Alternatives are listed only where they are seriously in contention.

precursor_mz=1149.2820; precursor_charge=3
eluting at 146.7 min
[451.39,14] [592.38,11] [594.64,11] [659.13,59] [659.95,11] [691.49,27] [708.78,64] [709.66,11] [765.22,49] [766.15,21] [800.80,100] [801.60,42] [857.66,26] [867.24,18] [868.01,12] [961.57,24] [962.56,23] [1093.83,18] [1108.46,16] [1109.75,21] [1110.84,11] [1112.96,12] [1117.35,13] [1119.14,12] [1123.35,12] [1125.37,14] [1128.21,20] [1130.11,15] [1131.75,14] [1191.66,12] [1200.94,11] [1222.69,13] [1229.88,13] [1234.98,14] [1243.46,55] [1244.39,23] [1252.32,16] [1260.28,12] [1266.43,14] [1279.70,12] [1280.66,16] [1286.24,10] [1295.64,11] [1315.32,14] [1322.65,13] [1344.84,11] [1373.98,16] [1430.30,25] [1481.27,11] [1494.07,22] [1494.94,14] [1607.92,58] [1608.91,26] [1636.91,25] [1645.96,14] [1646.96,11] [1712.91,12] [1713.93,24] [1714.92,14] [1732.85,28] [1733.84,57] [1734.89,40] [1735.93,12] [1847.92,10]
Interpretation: (tmtpro)-SVHPYEVAEVIALPVEQ(deam)GNFPYLQWVR
P(correct): 0.30
Lower-ranked matches: (tmtpro)-SVHPYEVAEVIALPVEQGN(deam)FPYLQWVR - 0.10
Same sequence; the site is what is uncertain.
Measured neutral mass: 3444.824 Da
Ion assignments for the leading candidate:
594.64	b8++
659.13	b9++
708.78	b10++
765.22	b11++
800.80	b12++
961.57	y7
1108.46	y8
1112.96	b18++
1130.11	y19++
1222.69	y9
1243.46	b20++
1279.70	y10
1494.07	b24++
1636.91	y13
1712.91	b13
1733.84	y14
1734.89	y14 M+1

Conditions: The biological material was derived from Homo sapiens. Sample conditions: strain: HEK293T; material: cultured cells; extract: AHA-labelled newly synthesized proteins, streptavidin enrichment. The peptides result from digestion with trypsin. The instrument was Orbitrap Fusion Lumos, and the fragmentation method was CID. Fragment m/z values are accurate only to about 0.5.